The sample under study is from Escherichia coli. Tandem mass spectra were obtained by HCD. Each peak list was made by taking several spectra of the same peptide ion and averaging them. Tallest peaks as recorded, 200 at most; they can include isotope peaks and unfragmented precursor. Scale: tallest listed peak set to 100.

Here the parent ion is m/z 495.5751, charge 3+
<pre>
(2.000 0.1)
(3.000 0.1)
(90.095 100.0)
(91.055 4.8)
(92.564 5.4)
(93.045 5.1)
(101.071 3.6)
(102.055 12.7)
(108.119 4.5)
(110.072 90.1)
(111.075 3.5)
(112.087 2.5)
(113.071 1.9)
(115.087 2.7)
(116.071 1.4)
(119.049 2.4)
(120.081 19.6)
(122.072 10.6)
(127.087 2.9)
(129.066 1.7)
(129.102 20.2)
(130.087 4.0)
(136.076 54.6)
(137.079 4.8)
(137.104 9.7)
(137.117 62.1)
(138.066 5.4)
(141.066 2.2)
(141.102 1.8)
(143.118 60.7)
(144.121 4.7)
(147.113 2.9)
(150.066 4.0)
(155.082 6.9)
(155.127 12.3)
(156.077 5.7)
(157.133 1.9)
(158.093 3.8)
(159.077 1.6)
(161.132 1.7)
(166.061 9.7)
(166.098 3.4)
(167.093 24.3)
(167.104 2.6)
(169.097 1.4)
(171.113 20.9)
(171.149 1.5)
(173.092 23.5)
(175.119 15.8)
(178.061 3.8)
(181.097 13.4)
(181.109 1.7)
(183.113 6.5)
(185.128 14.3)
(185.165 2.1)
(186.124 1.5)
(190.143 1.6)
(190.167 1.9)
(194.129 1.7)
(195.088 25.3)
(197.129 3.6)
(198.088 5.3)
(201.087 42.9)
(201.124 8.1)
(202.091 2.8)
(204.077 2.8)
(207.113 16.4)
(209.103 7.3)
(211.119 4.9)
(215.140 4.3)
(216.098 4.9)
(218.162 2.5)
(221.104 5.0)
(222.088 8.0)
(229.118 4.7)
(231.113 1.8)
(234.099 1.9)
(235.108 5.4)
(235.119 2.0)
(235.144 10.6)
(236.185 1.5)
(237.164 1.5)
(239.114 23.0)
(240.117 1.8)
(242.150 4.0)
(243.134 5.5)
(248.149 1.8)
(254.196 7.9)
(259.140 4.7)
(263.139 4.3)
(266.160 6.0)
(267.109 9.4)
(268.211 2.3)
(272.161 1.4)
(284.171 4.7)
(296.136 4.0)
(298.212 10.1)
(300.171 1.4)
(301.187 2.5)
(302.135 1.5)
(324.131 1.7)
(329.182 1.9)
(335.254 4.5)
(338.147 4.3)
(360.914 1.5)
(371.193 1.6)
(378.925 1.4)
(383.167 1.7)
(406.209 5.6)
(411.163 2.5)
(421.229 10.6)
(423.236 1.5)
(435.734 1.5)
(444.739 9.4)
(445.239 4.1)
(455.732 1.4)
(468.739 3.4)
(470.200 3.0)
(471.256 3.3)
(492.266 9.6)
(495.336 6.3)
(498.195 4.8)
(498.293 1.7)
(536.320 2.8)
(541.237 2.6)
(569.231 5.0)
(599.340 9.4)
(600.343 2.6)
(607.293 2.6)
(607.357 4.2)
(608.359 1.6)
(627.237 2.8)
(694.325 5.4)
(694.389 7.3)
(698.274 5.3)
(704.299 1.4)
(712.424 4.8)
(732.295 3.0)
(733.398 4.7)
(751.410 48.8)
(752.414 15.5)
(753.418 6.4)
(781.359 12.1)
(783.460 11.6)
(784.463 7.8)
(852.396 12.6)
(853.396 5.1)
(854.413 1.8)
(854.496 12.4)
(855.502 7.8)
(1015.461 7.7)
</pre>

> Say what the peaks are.
H immonium 110.072
y(1)-H2O 137.117
a(2) 143.118
Y immonium 136.076
b(2) 171.113
E immonium 102.055
y(8) 852.396
y(1) 155.127
y(7) 781.359
y(3) 421.229
y(4) 492.266
y(9) 1015.461
y(2)-H2O 266.160
y(6) 694.325
y(8) 13C 853.396
y(3)(2+) 211.119
Y immonium 13C 137.079
a(2) 13C 144.121
y(2) 284.171
AHE internal 338.147
b(3) 242.150
H immonium 13C 111.075
y(5) 607.293
SDAH internal 411.163
y(8) 13C2 854.413
DAH internal 324.131
b(4) 371.193

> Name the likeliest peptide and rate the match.
AVAEVYASSDAHEK(+8) [99%]

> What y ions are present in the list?
y1, y2, y3, y4, y5, y6, y7, y8 and y9.

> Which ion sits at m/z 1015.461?
It is y(9) at m/z 1015.461: the last 9 residues (YASSDAHEK), charge 1+.